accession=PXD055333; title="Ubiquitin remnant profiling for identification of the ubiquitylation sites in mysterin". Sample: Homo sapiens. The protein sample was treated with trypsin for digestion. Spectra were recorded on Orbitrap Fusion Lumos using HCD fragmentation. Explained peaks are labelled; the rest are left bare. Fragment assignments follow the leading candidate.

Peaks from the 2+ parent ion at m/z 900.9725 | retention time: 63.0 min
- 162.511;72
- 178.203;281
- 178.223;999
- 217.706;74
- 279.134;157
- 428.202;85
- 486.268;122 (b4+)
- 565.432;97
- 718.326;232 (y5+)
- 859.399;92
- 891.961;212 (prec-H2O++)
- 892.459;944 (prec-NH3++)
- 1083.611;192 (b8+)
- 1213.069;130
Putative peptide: RSIEK[+114.0429]LLEWENNR
Match probability: 60%
Alternative assignments: another sequence or form (40%)
Neutral mass: 1799.930 Da